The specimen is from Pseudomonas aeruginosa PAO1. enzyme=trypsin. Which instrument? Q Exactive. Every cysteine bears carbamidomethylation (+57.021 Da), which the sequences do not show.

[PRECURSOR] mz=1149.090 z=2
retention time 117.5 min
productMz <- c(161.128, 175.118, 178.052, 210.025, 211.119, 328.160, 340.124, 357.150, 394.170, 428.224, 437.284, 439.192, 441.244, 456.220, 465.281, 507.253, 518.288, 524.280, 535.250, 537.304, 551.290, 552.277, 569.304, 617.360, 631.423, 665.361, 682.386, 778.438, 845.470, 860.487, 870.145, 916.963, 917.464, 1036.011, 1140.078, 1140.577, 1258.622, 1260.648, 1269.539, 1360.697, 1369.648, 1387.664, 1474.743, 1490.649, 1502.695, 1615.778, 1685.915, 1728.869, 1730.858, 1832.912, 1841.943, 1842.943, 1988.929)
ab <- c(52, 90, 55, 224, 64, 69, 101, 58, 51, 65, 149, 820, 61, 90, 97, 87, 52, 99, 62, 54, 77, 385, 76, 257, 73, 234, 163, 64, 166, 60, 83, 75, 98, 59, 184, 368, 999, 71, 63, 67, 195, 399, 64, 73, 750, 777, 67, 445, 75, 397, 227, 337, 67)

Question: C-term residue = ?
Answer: Arginine (R).

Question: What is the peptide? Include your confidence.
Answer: QGGNVLLLDEPSNDLDVETLR
Estimated probability: 0.99

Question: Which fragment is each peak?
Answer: y1 +R 175.118 | y4 +ETL 518.288 | y5 +V 617.360 | y7 +LD 845.470 | y11 1258.622 | y12 +E 1387.664 | y13 +D 1502.695 | y14 +L 1615.778 | y15 +L 1728.869 | y16 +L 1841.943 | b4 357.150 | b5 +V 456.220 | b6 +L 569.304 | b7 +L 682.386 | y12-H2O 1369.648 | b4-NH3 340.124 | b5-NH3 439.192 | b6-H2O 551.290 | b6-NH3 552.277 | b7-NH3 665.361 | b8-NH3 778.438 | a5 428.224 | precursor-H2O^2+ 1140.078 | precursor-NH3^2+ 1140.577 | int. GGNV 328.160 | y16 isotope 1842.943

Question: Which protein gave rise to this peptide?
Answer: Energy-dependent translational throttle protein EttA (ettA, Q9HVJ1), residues 461 to 481.

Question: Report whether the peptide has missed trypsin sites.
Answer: None were missed.

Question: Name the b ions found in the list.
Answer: b4, b5, b6 and b7.